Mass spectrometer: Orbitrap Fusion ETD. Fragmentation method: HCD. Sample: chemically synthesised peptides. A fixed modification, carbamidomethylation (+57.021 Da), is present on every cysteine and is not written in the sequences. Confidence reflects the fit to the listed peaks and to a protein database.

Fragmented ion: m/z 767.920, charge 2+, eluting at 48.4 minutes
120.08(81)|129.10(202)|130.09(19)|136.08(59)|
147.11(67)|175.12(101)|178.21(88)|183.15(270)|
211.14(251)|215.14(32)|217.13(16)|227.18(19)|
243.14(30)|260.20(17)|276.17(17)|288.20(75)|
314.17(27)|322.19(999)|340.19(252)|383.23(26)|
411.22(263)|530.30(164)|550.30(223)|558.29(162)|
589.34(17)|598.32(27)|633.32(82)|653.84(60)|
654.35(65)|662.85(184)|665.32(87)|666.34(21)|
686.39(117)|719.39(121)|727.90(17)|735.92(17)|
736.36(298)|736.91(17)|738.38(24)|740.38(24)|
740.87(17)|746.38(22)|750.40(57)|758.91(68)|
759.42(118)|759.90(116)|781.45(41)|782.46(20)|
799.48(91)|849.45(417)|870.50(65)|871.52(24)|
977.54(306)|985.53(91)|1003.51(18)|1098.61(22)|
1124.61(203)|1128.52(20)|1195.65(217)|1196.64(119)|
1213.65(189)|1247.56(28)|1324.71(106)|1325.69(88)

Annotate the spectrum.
{"y1+ +R": 175.12, "y2+ +F": 322.19, "y4+ +LD": 550.30, "y5+ +D": 665.32, "y6+ +A": 736.36, "y7+ +L": 849.45, "y8+ +K": 977.54, "y9+ +F": 1124.61, "y10+ +A": 1195.65, "y10++": 598.32, "y11+ +E": 1324.71, "y11++": 662.85, "y12++ +L": 719.39, "b2+ +PL": 211.14, "b3+ +E": 340.19, "b4+ +A": 411.22, "b5+ +F": 558.29, "b6+ +K": 686.39, "b7+ +L": 799.48, "b8+ +A": 870.50, "b9+ +D": 985.53, "b10+ +L": 1098.61, "b11+ +D": 1213.65, "y11-H2O++": 653.84, "y11-NH3++": 654.35, "b7-H2O+": 781.45, "b11-NH3+": 1196.64, "a2+": 183.15, "a4+": 383.23, "a5+": 530.30, "precursor-H2O++": 758.91, "precursor-NH3++": 759.42, "int LE-CO": 215.14, "int LE": 243.14, "int FK": 276.17, "int LEA": 314.17, "immonium F": 120.08, "b7-H2O+ isotope": 782.46}

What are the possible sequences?
PLEAFKLADLDFR, probability 99%

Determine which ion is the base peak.
At m/z 322.19 the ion is y2+, which denotes the last 2 residues (FR), charge 1+.

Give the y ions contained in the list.
y1, y2, y4, y5, y6, y7, y8, y9, y10, y11 and y12.

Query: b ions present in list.
b2, b3, b4, b5, b6, b7, b8, b9, b10 and b11.